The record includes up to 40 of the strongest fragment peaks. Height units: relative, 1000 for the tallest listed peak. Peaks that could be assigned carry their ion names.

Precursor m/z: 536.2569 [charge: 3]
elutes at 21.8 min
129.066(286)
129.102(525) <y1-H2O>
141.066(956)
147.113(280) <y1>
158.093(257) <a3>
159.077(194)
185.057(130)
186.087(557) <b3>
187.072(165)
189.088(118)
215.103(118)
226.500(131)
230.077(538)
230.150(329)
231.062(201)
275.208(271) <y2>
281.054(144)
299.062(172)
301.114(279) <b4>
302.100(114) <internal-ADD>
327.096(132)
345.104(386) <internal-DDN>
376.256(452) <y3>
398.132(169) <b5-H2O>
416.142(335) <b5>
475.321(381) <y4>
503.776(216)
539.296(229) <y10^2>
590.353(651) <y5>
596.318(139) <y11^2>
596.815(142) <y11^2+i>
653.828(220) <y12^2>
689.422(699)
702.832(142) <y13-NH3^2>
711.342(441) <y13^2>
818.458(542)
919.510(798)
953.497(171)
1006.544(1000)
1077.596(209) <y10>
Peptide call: GGADDNGSTEIDVTKK, 0.98
Mods: none
Mass error: +0.4 ppm
Explained intensity: 47%
Bonds covered: 9 of 15
Measured neutral mass: 1605.749 Da
Order not shown by the fragments: G1-A3, G7-I11

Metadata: This one is from Sporothrix sp. Proteolysis was carried out with trypsin. Acquisition details: instrument Orbitrap Exploris 480, fragmentation HCD.